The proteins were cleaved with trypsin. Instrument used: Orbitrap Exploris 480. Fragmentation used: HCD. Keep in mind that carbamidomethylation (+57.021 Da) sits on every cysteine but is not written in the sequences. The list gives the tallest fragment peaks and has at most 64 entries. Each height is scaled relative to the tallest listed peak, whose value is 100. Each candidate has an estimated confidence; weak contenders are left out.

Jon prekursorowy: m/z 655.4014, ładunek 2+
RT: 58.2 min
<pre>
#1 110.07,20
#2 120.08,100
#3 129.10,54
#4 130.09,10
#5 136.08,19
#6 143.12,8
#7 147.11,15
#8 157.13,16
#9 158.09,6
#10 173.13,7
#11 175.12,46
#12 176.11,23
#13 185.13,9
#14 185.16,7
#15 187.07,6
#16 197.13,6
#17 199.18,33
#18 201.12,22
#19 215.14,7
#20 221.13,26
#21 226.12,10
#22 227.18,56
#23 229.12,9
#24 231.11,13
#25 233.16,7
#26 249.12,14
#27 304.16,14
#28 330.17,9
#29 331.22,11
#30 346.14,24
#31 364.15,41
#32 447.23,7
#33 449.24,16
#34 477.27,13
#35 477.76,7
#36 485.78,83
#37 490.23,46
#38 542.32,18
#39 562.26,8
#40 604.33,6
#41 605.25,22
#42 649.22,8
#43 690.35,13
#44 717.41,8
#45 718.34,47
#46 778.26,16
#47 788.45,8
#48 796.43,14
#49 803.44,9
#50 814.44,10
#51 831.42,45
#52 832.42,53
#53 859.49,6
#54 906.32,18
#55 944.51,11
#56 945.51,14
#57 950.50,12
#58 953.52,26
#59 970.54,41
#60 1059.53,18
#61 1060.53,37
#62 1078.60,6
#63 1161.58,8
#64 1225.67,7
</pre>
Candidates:
* LLIPQLTAERR	very likely
Modified residues: none; Formula: C58H104N18O16; Cleavages seen: 4 of 10; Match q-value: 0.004; Observed mass: 1308.788 Da; Residues whose order the peaks leave open: P4-E9
Assigned peaks: y1-NH3 at 158.09, y1 at 175.12, a2 at 199.18, b2 at 227.18, y2 at 331.22, y8++ at 485.78, y9++ at 542.32, y8-NH3 at 953.52, y8 at 970.54